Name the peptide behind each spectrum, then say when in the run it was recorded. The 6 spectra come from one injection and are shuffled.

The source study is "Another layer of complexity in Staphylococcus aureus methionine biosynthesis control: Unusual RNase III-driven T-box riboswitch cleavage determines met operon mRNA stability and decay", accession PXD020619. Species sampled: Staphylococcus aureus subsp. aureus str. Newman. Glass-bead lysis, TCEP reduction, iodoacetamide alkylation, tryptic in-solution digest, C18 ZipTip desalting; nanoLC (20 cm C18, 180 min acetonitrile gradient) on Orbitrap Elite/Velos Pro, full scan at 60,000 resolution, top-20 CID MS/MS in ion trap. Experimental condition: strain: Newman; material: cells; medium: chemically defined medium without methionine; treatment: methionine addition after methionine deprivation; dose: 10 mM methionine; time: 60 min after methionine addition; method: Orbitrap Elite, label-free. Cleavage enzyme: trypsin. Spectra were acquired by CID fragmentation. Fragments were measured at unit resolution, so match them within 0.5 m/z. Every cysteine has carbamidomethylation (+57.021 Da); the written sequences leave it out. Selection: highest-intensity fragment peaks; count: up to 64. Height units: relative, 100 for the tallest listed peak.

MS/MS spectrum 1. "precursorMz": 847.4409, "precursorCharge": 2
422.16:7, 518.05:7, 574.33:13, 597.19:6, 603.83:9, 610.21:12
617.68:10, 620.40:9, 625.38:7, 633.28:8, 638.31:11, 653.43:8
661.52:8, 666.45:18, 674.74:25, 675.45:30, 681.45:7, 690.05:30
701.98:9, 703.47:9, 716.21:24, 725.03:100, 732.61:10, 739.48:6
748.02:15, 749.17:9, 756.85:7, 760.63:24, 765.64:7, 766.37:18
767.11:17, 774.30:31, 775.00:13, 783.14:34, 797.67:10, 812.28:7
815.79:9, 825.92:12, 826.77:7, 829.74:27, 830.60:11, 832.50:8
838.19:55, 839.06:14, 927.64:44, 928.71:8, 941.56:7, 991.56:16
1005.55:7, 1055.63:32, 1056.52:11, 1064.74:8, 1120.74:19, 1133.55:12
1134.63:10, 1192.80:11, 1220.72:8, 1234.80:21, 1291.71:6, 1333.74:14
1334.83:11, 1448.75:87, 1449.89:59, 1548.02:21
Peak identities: [(574.33, "y5"), (703.47, "y6"), (832.50, "y7"), (690.05, "y11²⁺"), (991.56, "b8"), (1120.74, "b9"), (1234.80, "b10"), (1333.74, "b11"), (1448.75, "b12"), (725.03, "b12²⁺"), (1548.02, "b13"), (774.30, "b13²⁺"), (838.19, "parent-H2O²⁺"), (1334.83, "b11 M+1"), (1449.89, "b12 M+1")]
Peptide candidates: {"VTDKYRVEENVDVK": "99%"}
RT: 28.8 min

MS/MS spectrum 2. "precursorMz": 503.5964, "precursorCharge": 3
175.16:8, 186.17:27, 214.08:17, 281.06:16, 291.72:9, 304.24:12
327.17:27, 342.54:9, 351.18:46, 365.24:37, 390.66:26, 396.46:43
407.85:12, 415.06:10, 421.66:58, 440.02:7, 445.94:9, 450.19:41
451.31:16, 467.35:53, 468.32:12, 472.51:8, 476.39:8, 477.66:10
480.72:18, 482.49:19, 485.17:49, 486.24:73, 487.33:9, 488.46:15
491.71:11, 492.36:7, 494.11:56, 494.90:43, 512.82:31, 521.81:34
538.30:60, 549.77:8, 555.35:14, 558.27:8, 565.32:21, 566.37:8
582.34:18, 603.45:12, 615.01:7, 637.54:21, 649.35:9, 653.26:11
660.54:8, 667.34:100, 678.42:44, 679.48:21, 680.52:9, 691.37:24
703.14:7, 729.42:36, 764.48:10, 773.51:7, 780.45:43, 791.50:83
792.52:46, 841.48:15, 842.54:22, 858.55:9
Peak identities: [(175.16, "y1"), (304.24, "y2"), (467.35, "y3"), (538.30, "y4"), (667.34, "y5"), (780.45, "y6"), (390.66, "y6²⁺"), (512.82, "y8²⁺"), (485.17, "b4"), (582.34, "b5"), (291.72, "b5²⁺"), (729.42, "b6"), (365.24, "b6²⁺"), (842.54, "b7"), (421.66, "b7²⁺"), (486.24, "b8²⁺"), (521.81, "b9²⁺"), (603.45, "b10²⁺"), (649.35, "y5-H2O"), (565.32, "b5-NH3"), (566.37, "b5-NH3 M+1")]
Peptide candidates: {"KEVQPFIEAYER": "99%"}
RT: 56.6 min

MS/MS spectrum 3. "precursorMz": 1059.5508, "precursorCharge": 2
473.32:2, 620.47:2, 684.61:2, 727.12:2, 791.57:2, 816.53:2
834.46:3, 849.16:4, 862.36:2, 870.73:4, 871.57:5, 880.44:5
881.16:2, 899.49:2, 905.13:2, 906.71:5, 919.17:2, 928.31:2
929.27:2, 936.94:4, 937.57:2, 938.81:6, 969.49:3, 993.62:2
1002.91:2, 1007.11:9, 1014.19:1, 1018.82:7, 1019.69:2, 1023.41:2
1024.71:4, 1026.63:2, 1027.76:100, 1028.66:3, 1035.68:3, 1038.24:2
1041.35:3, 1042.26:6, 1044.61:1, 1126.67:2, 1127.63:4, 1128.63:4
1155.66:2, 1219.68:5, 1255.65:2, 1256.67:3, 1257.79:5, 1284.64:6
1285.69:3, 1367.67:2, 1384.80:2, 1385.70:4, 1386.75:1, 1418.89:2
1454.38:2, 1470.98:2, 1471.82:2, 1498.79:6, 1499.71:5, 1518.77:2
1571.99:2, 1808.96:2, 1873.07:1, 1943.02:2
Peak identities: [(473.32, "y4"), (834.46, "y7"), (1219.68, "y10"), (938.81, "y17²⁺"), (899.49, "b9"), (1284.64, "b12"), (1385.70, "b13"), (1498.79, "b14"), (936.94, "b17²⁺"), (1367.67, "b13-H2O"), (1256.67, "a12"), (1285.69, "b12 M+1"), (1386.75, "b13 M+1"), (1499.71, "b14 M+1")]
Peptide candidates: {"IEVIQGGSDRNDTIM[+15.9949]NIVK": "99%"}
RT: 72.3 min

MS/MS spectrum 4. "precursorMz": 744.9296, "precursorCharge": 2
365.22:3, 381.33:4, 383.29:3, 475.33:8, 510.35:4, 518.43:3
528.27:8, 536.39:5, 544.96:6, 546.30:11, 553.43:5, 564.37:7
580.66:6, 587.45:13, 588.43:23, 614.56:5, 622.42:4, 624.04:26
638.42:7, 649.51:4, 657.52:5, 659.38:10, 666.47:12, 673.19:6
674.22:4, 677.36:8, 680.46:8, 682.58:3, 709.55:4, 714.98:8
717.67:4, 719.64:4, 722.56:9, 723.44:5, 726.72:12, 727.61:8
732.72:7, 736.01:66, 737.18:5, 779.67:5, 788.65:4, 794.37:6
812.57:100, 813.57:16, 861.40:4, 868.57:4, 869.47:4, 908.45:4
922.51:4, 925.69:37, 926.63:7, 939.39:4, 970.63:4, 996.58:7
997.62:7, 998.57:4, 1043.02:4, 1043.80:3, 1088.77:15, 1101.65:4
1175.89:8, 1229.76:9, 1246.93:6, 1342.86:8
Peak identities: [(587.45, "y5"), (812.57, "y7"), (925.69, "y8"), (1088.77, "y9"), (544.96, "y9²⁺"), (1175.89, "y10"), (588.43, "y10²⁺"), (1246.93, "y11"), (624.04, "y11²⁺"), (680.46, "y12²⁺"), (564.37, "b5"), (677.36, "b6"), (1229.76, "b11"), (1342.86, "b12"), (383.29, "b4-H2O"), (546.30, "b5-H2O"), (659.38, "b6-H2O"), (536.39, "a5"), (736.01, "parent-H2O²⁺"), (813.57, "y7 M+1"), (926.63, "y8 M+1")]
Peptide candidates: {"ELASYLPKPMVIK": "99%"}
RT: 86.9 min

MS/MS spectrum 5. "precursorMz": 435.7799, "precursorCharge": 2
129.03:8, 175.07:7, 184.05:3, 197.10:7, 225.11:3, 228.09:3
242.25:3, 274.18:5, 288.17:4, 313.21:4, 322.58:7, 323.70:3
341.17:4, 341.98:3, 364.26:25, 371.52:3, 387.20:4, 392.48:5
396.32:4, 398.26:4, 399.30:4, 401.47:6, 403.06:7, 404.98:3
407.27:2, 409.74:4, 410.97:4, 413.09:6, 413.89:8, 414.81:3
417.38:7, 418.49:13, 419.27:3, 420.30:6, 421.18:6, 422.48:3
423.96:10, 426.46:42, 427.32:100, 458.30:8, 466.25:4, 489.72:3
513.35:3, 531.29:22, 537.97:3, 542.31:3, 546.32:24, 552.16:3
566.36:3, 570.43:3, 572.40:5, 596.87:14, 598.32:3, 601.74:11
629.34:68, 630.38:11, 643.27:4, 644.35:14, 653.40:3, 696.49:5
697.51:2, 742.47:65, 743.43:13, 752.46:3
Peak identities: [(175.07, "y1"), (288.17, "y2"), (387.20, "y3"), (458.30, "y4"), (572.40, "y5"), (629.34, "y6"), (742.47, "y7"), (242.25, "b2"), (696.49, "b7"), (225.11, "b2-NH3"), (466.25, "b5-H2O"), (566.36, "b6-NH3"), (426.46, "parent-H2O²⁺"), (630.38, "y6 M+1"), (697.51, "b7 M+1"), (743.43, "y7 M+1")]
Peptide candidates: {"KLGNAVLR": "99%"}
RT: 14.8 min

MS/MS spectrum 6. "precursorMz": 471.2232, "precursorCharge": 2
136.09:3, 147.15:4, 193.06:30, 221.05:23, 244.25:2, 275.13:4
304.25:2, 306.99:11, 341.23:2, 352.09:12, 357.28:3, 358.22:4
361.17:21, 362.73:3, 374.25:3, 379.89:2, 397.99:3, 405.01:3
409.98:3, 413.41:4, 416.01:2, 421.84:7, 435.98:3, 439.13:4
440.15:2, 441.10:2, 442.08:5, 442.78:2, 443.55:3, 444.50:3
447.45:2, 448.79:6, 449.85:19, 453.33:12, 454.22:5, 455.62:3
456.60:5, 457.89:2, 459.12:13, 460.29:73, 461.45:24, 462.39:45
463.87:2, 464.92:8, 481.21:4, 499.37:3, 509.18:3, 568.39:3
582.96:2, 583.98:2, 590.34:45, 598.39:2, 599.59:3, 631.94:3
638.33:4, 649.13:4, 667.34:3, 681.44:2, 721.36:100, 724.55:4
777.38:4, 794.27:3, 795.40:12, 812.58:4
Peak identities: [(147.15, "y1"), (275.13, "y2"), (374.25, "y3"), (590.34, "y5"), (721.36, "y6"), (361.17, "y6²⁺"), (221.05, "b2"), (352.09, "b3"), (481.21, "b4"), (667.34, "b6"), (795.40, "b7"), (357.28, "y3-NH3"), (777.38, "b7-H2O"), (193.06, "a2"), (462.39, "parent-H2O²⁺"), (136.09, "Y immonium")]
Peptide candidates: {"GYMESVQK": "99%"}
RT: 22.8 min